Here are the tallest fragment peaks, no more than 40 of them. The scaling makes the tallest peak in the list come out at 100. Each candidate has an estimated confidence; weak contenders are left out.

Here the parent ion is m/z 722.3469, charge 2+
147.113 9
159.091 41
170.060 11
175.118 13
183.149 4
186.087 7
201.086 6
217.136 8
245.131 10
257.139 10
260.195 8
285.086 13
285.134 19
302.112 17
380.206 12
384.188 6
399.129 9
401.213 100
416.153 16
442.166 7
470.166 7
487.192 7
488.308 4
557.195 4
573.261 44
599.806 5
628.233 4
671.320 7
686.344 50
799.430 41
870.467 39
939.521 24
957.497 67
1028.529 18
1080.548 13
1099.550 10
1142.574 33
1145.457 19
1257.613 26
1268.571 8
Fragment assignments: [(175.118, "y(1)"), (401.213, "y(3)"), (573.261, "y(5)"), (686.344, "y(6)"), (799.430, "y(7)"), (870.467, "y(8)"), (957.497, "y(9)"), (1028.529, "y(10)"), (1142.574, "y(11)"), (1257.613, "y(12)"), (302.112, "b(2)"), (416.153, "b(3)"), (487.192, "b(4)"), (384.188, "y(3)-NH3"), (399.129, "b(3)-NH3"), (470.166, "b(4)-NH3"), (557.195, "b(5)-NH3"), (628.233, "b(6)-NH3"), (186.087, "internal NA"), (159.091, "immonium W")]
Leading candidate: WDNASALIGDPER - 99%
Modifications: none
Calculated monoisotopic mass: 1442.6790 Da
Intensity explained: 73%
Cleavages seen: 10 of 12
Residues whose order the peaks leave open: G9-D10, P11-E12

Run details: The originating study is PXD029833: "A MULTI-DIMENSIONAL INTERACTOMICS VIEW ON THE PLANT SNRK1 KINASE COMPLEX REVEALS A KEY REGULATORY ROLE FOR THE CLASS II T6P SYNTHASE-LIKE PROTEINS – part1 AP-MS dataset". The sample analysed here came from Arabidopsis thaliana. The protease used was trypsin.